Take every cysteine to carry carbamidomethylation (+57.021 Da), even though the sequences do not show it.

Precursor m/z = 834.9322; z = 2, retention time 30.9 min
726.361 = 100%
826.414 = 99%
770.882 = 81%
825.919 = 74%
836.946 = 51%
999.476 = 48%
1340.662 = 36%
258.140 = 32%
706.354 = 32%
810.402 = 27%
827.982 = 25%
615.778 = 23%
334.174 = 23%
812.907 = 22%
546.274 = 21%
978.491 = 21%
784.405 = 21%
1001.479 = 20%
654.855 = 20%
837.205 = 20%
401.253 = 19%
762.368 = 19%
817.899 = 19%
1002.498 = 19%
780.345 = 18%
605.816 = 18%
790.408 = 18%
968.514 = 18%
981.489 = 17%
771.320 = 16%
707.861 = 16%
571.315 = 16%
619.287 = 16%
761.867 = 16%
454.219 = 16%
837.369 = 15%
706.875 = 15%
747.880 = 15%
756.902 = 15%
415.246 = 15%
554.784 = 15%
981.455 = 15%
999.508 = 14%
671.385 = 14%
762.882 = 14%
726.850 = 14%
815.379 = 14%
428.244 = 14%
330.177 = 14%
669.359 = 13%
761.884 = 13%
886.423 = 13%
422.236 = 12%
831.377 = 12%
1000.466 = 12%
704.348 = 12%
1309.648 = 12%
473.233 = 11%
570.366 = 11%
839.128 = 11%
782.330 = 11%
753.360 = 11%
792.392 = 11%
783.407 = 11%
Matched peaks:
258.140 → b(3)
428.244 → b(5)
454.219 → y(4)
706.354 → y(13)²⁺
726.361 → b(14)²⁺
753.360 → b(15)-NH3²⁺
761.884 → b(15)²⁺
784.405 → y(15)²⁺
825.919 → precursor-H2O²⁺
826.414 → precursor-NH3²⁺
831.377 → y(7)
981.455 → y(9)-H2O
999.476 → y(9)
1340.662 → y(12)
Interpretation: TGVAVNKPAEFTVDAK + a sodium ion in place of a proton (+21.982 Da) (site open)
Confidence in the match: 90%
Protein match: Filamin-A (FLNA, P21333) | Precursor neutral mass: 1667.850 Da

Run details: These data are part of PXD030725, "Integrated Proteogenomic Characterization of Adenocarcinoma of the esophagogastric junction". The sample was taken from Homo sapiens. Sample conditions: material: esophagogastric junction tissue. Digestion of the proteins employed trypsin. Run on autoflex.